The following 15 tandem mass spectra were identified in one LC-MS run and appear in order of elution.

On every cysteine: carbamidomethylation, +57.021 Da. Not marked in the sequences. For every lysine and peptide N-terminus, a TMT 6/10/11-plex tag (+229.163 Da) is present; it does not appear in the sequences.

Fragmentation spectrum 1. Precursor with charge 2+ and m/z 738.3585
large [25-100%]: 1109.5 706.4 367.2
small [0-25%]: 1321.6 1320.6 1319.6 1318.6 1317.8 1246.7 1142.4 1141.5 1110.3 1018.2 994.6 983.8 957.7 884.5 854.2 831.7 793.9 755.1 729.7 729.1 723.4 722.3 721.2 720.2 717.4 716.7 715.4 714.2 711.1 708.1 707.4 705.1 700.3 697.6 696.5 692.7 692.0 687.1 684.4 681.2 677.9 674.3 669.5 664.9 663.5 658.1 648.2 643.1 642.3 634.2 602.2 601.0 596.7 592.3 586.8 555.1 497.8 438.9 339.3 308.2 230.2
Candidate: HPQECIFCR 95%
Mass error: +0.8 ppm
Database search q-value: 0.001
Interpreted peaks: 1109.5 [y8], 367.2 [b1], 1110.3 [y8 isotope], 729.1 [precursor-H2O 2+], 721.2 [b4], 339.3 [a1], 755.1 [y5], 1141.5 [b7], 592.3 [b3], 884.5 [y6], 1142.4 [b7 isotope]

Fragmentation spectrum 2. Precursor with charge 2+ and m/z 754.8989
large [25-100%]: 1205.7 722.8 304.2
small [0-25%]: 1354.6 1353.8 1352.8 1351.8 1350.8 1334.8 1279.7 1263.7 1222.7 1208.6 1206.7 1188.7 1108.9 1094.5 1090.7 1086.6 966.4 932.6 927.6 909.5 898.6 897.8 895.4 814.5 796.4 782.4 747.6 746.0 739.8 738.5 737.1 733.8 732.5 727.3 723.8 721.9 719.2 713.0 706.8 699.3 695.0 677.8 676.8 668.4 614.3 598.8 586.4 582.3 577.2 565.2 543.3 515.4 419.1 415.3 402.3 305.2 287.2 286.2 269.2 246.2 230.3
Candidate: GQQAISIYDER 99%
Mass error: -0.1 ppm
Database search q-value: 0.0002
Interpreted peaks: 1205.7 [b9], 304.2 [y2], 746.0 [precursor-H2O 2+], 727.3 [b5], 1206.7 [b9 isotope], 614.3 [b4], 927.6 [b7], 1334.8 [b10], 814.5 [b6], 1090.7 [b8], 543.3 [b3], 782.4 [y6], 966.4 [y8], 909.5 [b7-H2O], 895.4 [y7], 565.2 [y4-NH3], 1094.5 [y9], 286.2 [y2-H2O], 415.3 [b2]

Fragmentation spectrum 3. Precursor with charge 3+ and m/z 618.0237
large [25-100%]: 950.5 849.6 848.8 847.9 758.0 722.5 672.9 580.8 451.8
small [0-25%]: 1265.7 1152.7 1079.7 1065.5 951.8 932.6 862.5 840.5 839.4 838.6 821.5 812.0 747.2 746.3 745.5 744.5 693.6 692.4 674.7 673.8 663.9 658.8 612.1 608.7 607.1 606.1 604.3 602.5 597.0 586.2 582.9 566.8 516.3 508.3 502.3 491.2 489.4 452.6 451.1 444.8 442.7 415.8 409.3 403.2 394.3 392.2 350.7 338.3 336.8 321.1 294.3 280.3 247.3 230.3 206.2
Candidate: KISDEEAIVAYR 99%
Mass error: -0.8 ppm
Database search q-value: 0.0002
Interpreted peaks: 451.8 [b4 2+], 580.8 [b6 2+], 672.9 [b8 2+], 950.5 [y8], 722.5 [b9 2+], 758.0 [b10 2+], 516.3 [b5 2+], 612.1 [precursor-H2O 3+], 692.4 [y6], 508.3 [y4], 821.5 [y7], 839.4 [b11 2+], 294.3 [b1 2+], 1152.7 [y10], 394.3 [b3 2+], 409.3 [y3], 392.2 [y3-NH3], 1265.7 [y11], 1065.5 [y9], 663.9 [b8-H2O 2+], 491.2 [y4-NH3], 338.3 [y2]

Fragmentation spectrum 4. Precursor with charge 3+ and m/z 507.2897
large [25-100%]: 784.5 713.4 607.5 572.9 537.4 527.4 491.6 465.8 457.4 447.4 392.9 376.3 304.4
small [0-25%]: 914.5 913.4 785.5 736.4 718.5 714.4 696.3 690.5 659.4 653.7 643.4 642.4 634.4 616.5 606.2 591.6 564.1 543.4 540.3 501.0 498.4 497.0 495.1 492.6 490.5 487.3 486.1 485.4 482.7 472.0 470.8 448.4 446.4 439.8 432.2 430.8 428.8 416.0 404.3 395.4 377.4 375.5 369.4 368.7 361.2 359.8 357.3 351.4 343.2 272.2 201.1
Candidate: LEAVAAECAK 99%
Mass error: -0.6 ppm
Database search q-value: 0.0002
Interpreted peaks: 457.4 [b7 2+], 376.3 [y1], 447.4 [y2], 607.5 [y3], 392.9 [b6 2+], 537.4 [b8 2+], 572.9 [b9 2+], 304.4 [y3 2+], 713.4 [b5], 784.5 [b6], 642.4 [b4], 368.7 [y4 2+], 404.3 [y5 2+], 913.4 [b7], 357.3 [b5 2+], 377.4 [y1 isotope], 736.4 [y4], 439.8 [y6 2+], 448.4 [y2 isotope], 272.2 [b3 2+], 914.5 [b7 isotope], 714.4 [b5 isotope], 785.5 [b6 isotope], 643.4 [b4 isotope], 543.4 [b3], 718.5 [y4-H2O], 430.8 [y6-H2O 2+], 343.2 [b1]

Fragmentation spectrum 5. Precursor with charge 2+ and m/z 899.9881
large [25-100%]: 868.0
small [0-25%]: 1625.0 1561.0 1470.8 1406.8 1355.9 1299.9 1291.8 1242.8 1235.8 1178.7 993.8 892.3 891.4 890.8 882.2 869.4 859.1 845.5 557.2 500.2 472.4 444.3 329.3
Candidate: VGNPM(+15.99)TGQVILPGDR 90%
Mass error: +0.4 ppm
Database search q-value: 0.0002
Interpreted peaks: 1355.9 [b11], 444.3 [y4], 500.2 [b3], 1299.9 [y12], 1625.0 [b14], 1242.8 [b10], 472.4 [a3], 1470.8 [y14], 845.5 [b6]

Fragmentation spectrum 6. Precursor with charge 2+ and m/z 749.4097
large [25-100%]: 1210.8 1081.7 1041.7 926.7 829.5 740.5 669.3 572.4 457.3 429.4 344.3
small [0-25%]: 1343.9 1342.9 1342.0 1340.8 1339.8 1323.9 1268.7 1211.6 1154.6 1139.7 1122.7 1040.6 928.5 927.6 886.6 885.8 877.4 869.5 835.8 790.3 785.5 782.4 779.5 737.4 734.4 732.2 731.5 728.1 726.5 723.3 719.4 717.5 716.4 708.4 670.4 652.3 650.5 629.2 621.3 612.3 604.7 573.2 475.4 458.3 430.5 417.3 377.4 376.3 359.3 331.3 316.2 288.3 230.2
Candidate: NIPDLSPDEIR 99%
Mass error: +0.7 ppm
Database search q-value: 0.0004
Interpreted peaks: 1041.7 [y9], 829.5 [y7], 669.3 [b4], 457.3 [b2], 344.3 [b1], 429.4 [a2], 740.5 [precursor-H2O 2+], 1081.7 [b8], 1210.8 [b9], 417.3 [y3], 288.3 [y2], 869.5 [b6], 458.3 [b2 isotope], 1154.6 [y10], 782.4 [b5], 316.2 [a1], 670.4 [b4 isotope], 1323.9 [b10], 716.4 [y6], 1211.6 [b9 isotope], 612.3 [y5-NH3], 652.3 [b4-NH3]

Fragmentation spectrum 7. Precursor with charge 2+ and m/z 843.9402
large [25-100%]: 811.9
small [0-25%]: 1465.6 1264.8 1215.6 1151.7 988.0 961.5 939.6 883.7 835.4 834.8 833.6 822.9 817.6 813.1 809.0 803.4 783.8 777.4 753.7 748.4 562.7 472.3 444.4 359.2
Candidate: EIM(+15.99)EVNYFGALR 90%
Mass error: +0.5 ppm
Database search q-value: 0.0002
Interpreted peaks: 834.8 [precursor-H2O 2+], 961.5 [b6], 748.4 [b4], 444.4 [a2]

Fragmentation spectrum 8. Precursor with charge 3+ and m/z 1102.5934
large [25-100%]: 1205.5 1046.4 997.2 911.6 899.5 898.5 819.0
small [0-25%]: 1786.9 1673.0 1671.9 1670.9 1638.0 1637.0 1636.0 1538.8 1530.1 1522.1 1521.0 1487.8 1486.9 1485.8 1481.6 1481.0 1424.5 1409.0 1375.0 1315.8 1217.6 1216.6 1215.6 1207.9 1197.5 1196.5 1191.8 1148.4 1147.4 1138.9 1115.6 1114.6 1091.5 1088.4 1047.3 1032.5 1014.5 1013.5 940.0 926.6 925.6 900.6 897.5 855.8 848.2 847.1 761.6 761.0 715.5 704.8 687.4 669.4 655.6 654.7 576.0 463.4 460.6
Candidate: AGKPLPAGWAIDGQGNVTTDPNQVIDGR 99%
Mass error: +0.4 ppm
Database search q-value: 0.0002
Interpreted peaks: 819.0 [b12 2+], 898.5 [y8], 899.5 [y8 isotope], 1046.4 [b17 2+], 704.8 [b10 2+], 1215.6 [y11], 925.6 [b5], 1637.0 [b12 isotope], 761.0 [b11 2+], 1670.9 [y16], 715.5 [b3], 1013.5 [y9], 1636.0 [b12], 1485.8 [y14], 1014.5 [y9 isotope], 926.6 [b5 isotope], 463.4 [b5 2+], 1114.6 [y10], 847.1 [b13 2+], 576.0 [b8 2+], 1147.4 [b19 2+], 687.4 [y6], 1115.6 [y10 isotope], 1521.0 [b11]

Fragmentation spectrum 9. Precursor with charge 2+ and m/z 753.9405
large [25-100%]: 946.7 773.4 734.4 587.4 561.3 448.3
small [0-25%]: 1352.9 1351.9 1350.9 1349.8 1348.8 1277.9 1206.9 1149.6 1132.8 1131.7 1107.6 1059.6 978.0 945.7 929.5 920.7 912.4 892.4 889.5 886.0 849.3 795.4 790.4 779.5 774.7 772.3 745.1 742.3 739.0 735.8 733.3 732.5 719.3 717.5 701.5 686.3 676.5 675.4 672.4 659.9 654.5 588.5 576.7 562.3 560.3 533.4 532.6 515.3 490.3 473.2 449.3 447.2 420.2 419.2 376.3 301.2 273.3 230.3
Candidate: AFLPDFPNK 99%
Mass error: +1.1 ppm
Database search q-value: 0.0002
Interpreted peaks: 946.7 [y6], 734.4 [y4], 561.3 [b3], 773.4 [b5], 448.3 [b2], 587.4 [y3], 745.1 [precursor-H2O 2+], 533.4 [a3], 920.7 [b6], 301.2 [b1], 1059.6 [y7], 420.2 [a2], 376.3 [y1], 562.3 [b3 isotope], 849.3 [y5], 892.4 [a6], 490.3 [y2], 273.3 [a1], 1131.7 [b8], 717.5 [y4-NH3], 929.5 [y6-NH3], 449.3 [b2 isotope], 1132.8 [b8 isotope], 588.5 [y3 isotope]

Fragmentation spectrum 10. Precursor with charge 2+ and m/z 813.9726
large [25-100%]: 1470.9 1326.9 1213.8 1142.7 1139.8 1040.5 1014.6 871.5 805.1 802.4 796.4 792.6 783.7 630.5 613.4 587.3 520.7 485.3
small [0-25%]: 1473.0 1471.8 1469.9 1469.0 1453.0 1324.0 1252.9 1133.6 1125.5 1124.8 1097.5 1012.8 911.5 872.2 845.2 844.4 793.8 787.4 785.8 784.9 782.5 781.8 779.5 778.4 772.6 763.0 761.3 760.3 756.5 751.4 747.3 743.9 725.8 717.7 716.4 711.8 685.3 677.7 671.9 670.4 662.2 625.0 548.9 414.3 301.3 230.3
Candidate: ALAQGLQEVLAER 99%
Mass error: +0.2 ppm
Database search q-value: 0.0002
Interpreted peaks: 805.1 [precursor-H2O 2+], 1213.8 [y11], 1040.5 [b8], 1326.9 [y12], 1014.6 [y9], 783.7 [b6], 587.3 [y5], 485.3 [b3], 613.4 [b4], 1142.7 [y10], 1139.8 [b9], 414.3 [b2], 301.3 [b1], 670.4 [b5], 784.9 [b6 isotope], 911.5 [b7], 1453.0 [b12], 1252.9 [b10], 844.4 [y7], 1125.5 [y10-NH3], 716.4 [y6]

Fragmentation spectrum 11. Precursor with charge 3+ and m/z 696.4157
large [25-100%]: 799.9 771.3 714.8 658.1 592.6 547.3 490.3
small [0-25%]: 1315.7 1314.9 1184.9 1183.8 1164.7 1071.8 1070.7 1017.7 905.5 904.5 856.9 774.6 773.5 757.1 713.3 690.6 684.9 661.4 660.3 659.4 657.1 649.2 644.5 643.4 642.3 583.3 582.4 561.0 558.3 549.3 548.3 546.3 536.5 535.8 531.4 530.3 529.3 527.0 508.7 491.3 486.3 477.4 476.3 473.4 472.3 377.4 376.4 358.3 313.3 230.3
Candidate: NLTTPNTVIMLIGNK 99%
Mass error: +1.3 ppm
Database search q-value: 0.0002
Interpreted peaks: 714.8 [b11 2+ or y11 2+], 771.3 [b12 2+], 547.3 [y3], 658.1 [b10 2+], 592.6 [b9 2+], 799.9 [b13 2+], 490.3 [y2], 548.3 [y3 isotope], 660.3 [y4], 527.0 [b8-H2O 2+], 530.3 [a3 or y3-NH3], 535.8 [b8 2+], 491.3 [y2 isotope], 376.4 [y1], 661.4 [y4 isotope], 473.4 [y2-NH3], 529.3 [y3-H2O], 1070.7 [b8], 773.5 [y5], 643.4 [y4-NH3], 1183.8 [b9], 477.4 [b7-H2O 2+], 486.3 [b7 2+], 774.6 [y5 isotope], 1071.8 [b8 isotope], 1184.9 [b9 isotope], 377.4 [y1 isotope], 644.5 [y4-NH3 isotope]

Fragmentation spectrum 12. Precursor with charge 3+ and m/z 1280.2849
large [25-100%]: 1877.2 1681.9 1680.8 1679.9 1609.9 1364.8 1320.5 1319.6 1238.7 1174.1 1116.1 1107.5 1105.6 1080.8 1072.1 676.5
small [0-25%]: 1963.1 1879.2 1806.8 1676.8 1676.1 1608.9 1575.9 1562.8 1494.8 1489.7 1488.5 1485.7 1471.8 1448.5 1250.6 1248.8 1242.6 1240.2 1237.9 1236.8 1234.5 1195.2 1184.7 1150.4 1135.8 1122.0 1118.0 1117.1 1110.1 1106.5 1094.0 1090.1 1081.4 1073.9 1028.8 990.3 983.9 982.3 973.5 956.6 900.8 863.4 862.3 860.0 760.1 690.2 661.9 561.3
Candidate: LSFITTDQTQEDAPVSADELEDVDQGEDANK 99%
Mass error: +0.2 ppm
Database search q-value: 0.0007
Interpreted peaks: 1679.9 [b13], 1680.8 [b13 isotope], 1105.6 [y8], 1080.8 [y18 2+], 1319.6 [y10], 1364.8 [b10], 1116.1 [y19 2+], 676.5 [y4], 1320.5 [y10 isotope], 982.3 [b16 2+ or y16 2+], 1106.5 [y8 isotope], 1608.9 [b12], 1963.1 [b16], 1236.8 [b9], 561.3 [y3]

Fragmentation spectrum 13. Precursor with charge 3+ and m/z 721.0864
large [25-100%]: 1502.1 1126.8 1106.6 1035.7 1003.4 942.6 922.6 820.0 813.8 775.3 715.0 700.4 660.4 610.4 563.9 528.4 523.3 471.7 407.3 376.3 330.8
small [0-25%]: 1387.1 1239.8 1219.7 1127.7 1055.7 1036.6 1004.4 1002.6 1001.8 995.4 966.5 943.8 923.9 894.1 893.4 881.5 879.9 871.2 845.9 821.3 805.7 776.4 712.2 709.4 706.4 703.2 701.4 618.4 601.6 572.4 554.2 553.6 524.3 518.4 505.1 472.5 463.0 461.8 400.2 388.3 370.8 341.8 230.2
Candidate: GLATQIELALFDHFK 99%
Mass error: +1.2 ppm
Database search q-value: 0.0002
Interpreted peaks: 523.3 [y2], 660.4 [y3], 471.7 [b7 2+], 922.6 [y5], 942.6 [b7], 700.4 [b5], 775.3 [y4], 528.4 [b8 2+], 376.3 [y1], 563.9 [b9 2+], 820.0 [b13 2+], 610.4 [y8 2+], 330.8 [y3 2+], 407.3 [y8 3+ or b6 2+], 1502.1 [b12], 1126.8 [b9], 1035.7 [y6], 1106.6 [y7], 813.8 [b6], 518.4 [y6 2+], 1239.8 [b10], 461.8 [y5 2+], 893.4 [b14 2+], 1055.7 [b8], 845.9 [y12 2+], 572.4 [b4], 1387.1 [b11], 776.4 [y4 isotope], 701.4 [b5 isotope], 524.3 [y2 isotope], 400.2 [b2], 1127.7 [b9 isotope], 388.3 [y4 2+], 881.5 [y13 2+], 1219.7 [y8], 554.2 [y7 2+], 601.6 [y8-H2O 2+], 1036.6 [y6 isotope]

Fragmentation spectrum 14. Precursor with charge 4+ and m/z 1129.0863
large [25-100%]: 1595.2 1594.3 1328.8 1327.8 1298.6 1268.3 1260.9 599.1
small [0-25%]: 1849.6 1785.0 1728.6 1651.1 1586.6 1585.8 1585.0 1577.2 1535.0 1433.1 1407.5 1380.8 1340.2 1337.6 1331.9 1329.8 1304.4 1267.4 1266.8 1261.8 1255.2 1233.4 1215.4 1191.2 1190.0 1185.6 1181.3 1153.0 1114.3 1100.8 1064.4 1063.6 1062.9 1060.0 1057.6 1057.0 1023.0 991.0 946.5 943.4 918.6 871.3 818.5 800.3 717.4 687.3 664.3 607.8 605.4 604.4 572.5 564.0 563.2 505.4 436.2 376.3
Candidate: TVQELAANSAIPIINALDDFAHPCQM(+15.99)LCDLQTIVEK 90%
Mass error: +1.2 ppm
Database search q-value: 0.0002
Interpreted peaks: 1594.3 [y25 2+], 1328.8 [b11 isotope], 1327.8 [b11], 604.4 [y3], 505.4 [y2], 687.3 [b4], 376.3 [y1], 818.5 [y5], 1100.8 [y26 3+], 717.4 [y4], 664.3 [b11 2+], 1585.0 [y25-H2O 2+], 1062.9 [y25 3+], 918.6 [b16 2+], 605.4 [y3 isotope], 800.3 [b5 or y5-H2O], 946.5 [y6], 1651.1 [b14]

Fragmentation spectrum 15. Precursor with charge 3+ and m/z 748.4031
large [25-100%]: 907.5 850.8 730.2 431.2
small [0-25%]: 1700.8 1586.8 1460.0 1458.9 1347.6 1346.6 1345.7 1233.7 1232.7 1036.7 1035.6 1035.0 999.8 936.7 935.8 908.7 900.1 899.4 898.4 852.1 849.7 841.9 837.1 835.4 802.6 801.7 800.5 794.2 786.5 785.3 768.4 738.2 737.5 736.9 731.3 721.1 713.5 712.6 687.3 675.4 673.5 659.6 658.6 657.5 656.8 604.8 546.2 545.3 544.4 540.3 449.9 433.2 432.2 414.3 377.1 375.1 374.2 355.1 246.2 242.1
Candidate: FYFLSDDDLLQILGQAR 99%
Mass error: +1.7 ppm
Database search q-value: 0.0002
Interpreted peaks: 850.8 [b12 2+], 907.5 [b13 2+], 431.2 [y4], 730.2 [b10 2+], 544.4 [y5], 673.5 [b9 2+], 794.2 [b11 2+], 432.2 [y4 isotope], 657.5 [y6], 935.8 [b14 2+], 785.3 [y7], 545.3 [y5 isotope], 800.5 [b4], 374.2 [y3], 1458.9 [b10], 658.6 [y6 isotope], 1232.7 [b8], 786.5 [y7 isotope], 246.2 [y2], 540.3 [b2], 449.9 [y8 2+], 768.4 [y7-NH3], 687.3 [b3], 1345.7 [b9], 999.8 [b15 2+], 414.3 [y4-NH3], 1035.0 [b16 2+], 377.1 [b1], 1460.0 [b10 isotope], 721.1 [b10-H2O 2+], 1586.8 [b11]

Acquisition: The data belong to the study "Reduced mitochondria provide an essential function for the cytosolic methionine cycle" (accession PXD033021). The sample under study is from Paratrimastix pyriformis. Sample details: material: cells; tmt channels: differential centrifugation subcellular fractions (LOPIT). Cleavage enzyme: trypsin. Recorded with CID fragmentation (instrument: Orbitrap Fusion). Expect fragment mass errors of up to 0.5 m/z.